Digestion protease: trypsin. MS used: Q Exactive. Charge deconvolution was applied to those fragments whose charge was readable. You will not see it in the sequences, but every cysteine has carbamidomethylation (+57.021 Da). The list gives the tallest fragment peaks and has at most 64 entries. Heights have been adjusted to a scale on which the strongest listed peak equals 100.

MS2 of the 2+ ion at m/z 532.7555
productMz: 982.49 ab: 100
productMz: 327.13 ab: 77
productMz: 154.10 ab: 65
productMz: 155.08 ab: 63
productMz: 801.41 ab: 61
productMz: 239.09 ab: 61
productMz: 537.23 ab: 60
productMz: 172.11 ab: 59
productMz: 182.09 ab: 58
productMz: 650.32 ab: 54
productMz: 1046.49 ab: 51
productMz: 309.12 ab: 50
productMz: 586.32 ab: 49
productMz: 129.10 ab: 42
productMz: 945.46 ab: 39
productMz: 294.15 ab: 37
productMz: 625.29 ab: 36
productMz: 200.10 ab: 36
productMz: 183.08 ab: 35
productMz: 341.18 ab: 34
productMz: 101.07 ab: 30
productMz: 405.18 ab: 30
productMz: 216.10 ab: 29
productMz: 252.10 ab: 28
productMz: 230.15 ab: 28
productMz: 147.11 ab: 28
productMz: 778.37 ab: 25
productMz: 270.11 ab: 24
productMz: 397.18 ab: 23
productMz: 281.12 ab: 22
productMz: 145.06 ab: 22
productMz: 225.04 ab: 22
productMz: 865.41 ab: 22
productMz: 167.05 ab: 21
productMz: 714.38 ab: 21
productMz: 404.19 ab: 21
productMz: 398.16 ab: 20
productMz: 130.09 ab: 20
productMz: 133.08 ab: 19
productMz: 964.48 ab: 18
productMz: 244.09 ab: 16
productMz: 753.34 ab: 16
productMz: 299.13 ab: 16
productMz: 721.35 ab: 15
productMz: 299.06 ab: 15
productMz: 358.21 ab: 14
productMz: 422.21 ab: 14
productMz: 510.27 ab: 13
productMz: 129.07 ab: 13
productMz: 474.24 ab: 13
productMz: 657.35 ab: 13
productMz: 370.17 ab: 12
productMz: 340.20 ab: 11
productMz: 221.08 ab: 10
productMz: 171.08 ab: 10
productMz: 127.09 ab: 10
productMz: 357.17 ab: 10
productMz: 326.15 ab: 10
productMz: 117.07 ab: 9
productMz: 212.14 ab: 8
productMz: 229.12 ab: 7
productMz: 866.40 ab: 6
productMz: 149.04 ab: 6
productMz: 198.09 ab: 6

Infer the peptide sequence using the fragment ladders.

Converting the precursor at m/z 532.7555 (2+) to neutral mass gives 1063.496 Da.

y series read C-terminus first; origin at water plus a proton (19.018):
y1 147.11: +128.09 = K
y2 294.15: +147.04 = M(+15.99)
y3 422.21: +128.06 = Q
y4 537.23: +115.02 = D
y5 650.32: +113.09 = L/I
y6 721.35: +71.03 = A
y7 778.37: +57.02 = G
y8 865.41: +87.04 = S
Mass difference, last y ion to MH+: 199.09 = a gap, perhaps A + Q

These singly charged ions give only part of the sequence: [gap 199.09]SGALDQM(+15.99)K. I and L are not distinguished.

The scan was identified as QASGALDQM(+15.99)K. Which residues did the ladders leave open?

The gap of 199.09 is QA, calculated 199.096.
Peptide mass: 1063.497 Da (calculated).

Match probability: 99%
Peak assignments: b4-NH3 at 327.13; y8-CH4SO at 801.41; y4 at 537.23; a2 at 172.11; b2-H2O at 182.09; y5 at 650.32; y5-CH4SO at 586.32; y1-H2O at 129.10; y2 at 294.15; b7-H2O at 625.29; b2 at 200.10; b2-NH3 at 183.08; a1 at 101.07; y3-NH3 at 405.18; int. ASG at 216.10; y2-CH4SO at 230.15; y1 at 147.11; y7 at 778.37; b3-NH3 at 270.11; b5-H2O at 397.18; int. SG at 145.06; y8 at 865.41; y7-CH4SO at 714.38; y3-H2O at 404.19; b5-NH3 at 398.16; y1-NH3 at 130.09; int. DQ at 244.09; y6 at 721.35; y3-CH4SO at 358.21; y3 at 422.21; b6-H2O at 510.27; int. GA at 129.07; y6-CH4SO at 657.35; int. LDQ at 357.17; b4-H2O at 326.15; int. SG-CO at 117.07; int. LD at 229.12; int. ASG-H2O at 198.09